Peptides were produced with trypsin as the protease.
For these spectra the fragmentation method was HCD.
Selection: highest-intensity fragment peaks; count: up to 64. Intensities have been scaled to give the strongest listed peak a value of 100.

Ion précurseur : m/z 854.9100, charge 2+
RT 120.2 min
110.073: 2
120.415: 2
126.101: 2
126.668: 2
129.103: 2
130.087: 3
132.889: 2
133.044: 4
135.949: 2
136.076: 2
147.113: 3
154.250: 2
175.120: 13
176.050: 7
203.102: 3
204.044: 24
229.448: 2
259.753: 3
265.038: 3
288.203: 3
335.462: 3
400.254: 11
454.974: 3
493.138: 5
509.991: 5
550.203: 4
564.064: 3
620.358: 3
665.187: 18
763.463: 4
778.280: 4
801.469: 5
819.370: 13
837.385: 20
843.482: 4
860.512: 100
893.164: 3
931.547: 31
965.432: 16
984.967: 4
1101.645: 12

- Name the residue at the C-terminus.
  Arginine [R].

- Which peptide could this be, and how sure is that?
  * (+43.01)-C(+57.02)SDSDGLAPPQHLIR (0.99)

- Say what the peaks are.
  110.07 Imm-H
133.04 Imm-C(cam)
175.12 y1
176.05 a1
204.04 b1
288.20 y2
493.14 b4
665.19 b6
763.46 y6
778.28 b7
843.48 y7-NH3
860.51 y7
931.55 y8
1101.65 y10

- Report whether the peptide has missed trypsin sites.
  Missed cleavages: none.

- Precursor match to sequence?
  The error is +3.3 ppm relative to the theoretical m/z of 854.9072.